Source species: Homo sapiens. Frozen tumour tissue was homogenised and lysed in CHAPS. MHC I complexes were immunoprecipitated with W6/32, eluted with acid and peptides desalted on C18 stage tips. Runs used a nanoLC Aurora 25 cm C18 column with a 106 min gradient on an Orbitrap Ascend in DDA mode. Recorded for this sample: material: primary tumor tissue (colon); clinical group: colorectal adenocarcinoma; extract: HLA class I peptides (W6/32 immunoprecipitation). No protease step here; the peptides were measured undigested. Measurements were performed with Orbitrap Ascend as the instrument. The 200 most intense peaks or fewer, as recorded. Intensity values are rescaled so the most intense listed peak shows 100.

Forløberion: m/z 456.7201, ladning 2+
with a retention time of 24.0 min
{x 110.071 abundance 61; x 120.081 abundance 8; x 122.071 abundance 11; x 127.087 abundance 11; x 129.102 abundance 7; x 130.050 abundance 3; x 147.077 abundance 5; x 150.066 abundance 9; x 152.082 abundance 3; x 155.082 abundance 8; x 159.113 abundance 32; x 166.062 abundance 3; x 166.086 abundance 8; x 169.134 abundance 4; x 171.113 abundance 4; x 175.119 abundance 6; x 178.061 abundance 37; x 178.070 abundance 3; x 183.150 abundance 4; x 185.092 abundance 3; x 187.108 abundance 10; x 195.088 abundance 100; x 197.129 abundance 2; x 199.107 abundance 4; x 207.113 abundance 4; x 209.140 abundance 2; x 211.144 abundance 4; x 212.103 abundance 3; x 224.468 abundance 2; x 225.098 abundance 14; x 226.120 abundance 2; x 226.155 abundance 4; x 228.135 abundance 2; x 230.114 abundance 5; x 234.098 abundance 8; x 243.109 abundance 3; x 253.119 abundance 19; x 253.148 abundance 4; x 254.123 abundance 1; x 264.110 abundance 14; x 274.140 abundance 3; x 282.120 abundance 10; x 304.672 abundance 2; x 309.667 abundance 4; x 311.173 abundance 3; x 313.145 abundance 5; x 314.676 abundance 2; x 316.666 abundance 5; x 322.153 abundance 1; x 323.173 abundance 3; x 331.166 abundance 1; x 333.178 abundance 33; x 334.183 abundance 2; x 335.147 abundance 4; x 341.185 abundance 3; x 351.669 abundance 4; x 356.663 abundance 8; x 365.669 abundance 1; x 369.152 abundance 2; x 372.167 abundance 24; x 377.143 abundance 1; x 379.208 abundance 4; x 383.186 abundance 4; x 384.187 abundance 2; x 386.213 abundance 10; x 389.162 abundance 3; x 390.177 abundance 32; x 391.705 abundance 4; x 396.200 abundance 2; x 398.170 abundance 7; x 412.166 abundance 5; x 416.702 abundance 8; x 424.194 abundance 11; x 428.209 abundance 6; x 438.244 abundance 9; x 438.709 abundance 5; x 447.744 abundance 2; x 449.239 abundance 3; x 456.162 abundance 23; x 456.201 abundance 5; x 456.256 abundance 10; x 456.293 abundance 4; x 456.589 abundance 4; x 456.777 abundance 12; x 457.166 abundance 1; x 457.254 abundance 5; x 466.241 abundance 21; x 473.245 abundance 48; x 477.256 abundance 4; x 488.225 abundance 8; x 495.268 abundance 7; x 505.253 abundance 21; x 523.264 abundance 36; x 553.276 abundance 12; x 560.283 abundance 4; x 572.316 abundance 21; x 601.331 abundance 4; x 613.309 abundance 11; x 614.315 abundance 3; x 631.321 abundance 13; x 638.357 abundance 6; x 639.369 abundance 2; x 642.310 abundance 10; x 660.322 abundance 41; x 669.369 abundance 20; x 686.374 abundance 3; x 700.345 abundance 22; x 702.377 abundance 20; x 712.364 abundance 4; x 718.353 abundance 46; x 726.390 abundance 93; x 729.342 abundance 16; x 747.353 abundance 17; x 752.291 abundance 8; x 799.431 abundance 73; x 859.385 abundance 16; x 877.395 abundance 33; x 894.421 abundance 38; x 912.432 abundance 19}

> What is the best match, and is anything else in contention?
GHSAAVHSF
Probability: 99%

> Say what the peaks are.
- y1, 166.086
- y2, 253.119
- y3, 390.177
- y5, 560.283
- y6, 631.321
- y7, 718.353
- y8(2+), 428.209
- b2, 195.088
- b3, 282.120
- b5, 424.194
- b6, 523.264
- b7, 660.322
- b8, 747.353
- y3-H2O, 372.167
- y6-H2O, 613.309
- y7-H2O, 700.345
- b3-H2O, 264.110
- b4-H2O, 335.147
- b6-H2O, 505.253
- b7-H2O, 642.310
- b8-H2O, 729.342
- a5, 396.200
- a6, 495.268
- precursor, 912.432
- internal SAA-H2O, 212.103
- internal SAA, 230.114
- internal AAVH, 379.208
- H immonium, 110.071
- F immonium, 120.081
- y2 13C, 254.123
- y6-H2O 13C, 614.315

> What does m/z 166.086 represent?
m/z 166.086 = y1; the last residue (F), charge 1+.

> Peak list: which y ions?
y1, y2, y3, y5, y6, y7 and y8.